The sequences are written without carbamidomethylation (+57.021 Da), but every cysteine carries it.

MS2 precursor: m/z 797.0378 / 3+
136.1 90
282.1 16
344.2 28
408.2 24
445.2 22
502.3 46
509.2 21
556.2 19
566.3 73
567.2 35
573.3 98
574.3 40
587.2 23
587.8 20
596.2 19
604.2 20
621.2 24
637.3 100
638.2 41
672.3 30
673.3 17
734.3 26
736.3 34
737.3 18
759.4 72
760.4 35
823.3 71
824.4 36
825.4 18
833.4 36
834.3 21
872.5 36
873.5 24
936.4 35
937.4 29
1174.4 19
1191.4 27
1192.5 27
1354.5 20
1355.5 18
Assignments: 408.2 [y3], 509.2 [y4], 566.3 [y5], 637.3 [y6], 736.3 [y7], 823.3 [y8], 936.4 [y9], 621.2 [b5], 1191.4 [b10], 596.2 [b10++], 1354.5 [b11], 604.2 [b5-NH3], 1174.4 [b10-NH3], 587.2 [b10-H2O++], 136.1 [immonium Y], 567.2 [y5 isotope], 638.2 [y6 isotope], 737.3 [y7 isotope], 824.4 [y8 isotope], 1355.5 [b11 isotope]
Candidates, best first:
* YNDNNPEKDTYVLSVAGTNM(+15.99)K: 0.99
Mods: oxidation on M20
Calculated monoisotopic mass: 2388.0904 Da
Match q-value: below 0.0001
From protein: Fungal lipase-type domain-containing protein (Tery_3825, Q10Y05)
Residues: 101-121
Taxon: Trichodesmium erythraeum
Neutral mass: 2388.092 Da
Order not fixed by the main ion series: Y1-N5, P6-T10, N19-K21

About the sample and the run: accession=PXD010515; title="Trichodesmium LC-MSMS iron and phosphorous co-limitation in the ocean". Taxonomy: Trichodesmium erythraeum IMS101. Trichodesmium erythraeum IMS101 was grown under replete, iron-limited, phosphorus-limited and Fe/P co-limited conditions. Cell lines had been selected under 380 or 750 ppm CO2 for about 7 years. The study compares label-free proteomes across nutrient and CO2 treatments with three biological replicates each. Sample details: strain: IMS101. The protease used was trypsin. MS instrument: Orbitrap Fusion. Expect fragment mass errors of up to 0.5 m/z.